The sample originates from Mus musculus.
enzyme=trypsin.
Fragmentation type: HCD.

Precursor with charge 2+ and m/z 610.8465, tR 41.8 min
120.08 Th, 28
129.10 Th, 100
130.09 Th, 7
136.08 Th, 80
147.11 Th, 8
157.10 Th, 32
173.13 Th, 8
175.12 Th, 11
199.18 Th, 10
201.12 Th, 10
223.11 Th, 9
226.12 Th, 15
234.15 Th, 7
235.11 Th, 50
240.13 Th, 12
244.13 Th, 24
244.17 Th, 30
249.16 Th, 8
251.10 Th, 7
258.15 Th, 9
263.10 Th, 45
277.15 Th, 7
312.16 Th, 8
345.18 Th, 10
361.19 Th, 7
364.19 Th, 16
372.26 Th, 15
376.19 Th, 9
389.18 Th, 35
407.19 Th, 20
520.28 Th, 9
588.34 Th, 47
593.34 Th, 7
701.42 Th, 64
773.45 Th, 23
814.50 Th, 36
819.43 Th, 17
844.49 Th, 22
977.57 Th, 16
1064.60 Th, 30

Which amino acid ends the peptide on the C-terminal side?
That is lysine (K).

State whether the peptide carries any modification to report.
Yes, this peptide has carbamylation on the N-terminus.

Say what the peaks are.
129.10 -> a1; 130.09 -> y1-NH3; 136.08 -> imm Y; 147.11 -> y1; 157.10 -> b1; 173.13 -> int LS-CO; 201.12 -> int LS; 223.11 -> int SY-CO; 226.12 -> b2-H2O; 240.13 -> int EK-H2O; 244.13 -> b2; 244.17 -> y2; 249.16 -> int YL-CO; 251.10 -> int SY; 258.15 -> int EK; 277.15 -> int YL; 345.18 -> int SEK; 364.19 -> int SYL; 372.26 -> y3; 389.18 -> b3-H2O; 407.19 -> b3; 520.28 -> b4; 588.34 -> y5; 701.42 -> y6; 814.50 -> y7; 977.57 -> y8; 1064.60 -> y9

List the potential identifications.
#1 (+43.01)-LSYLLSEKPK (probable, 85%)
#2 anything else (outside chance, 15%)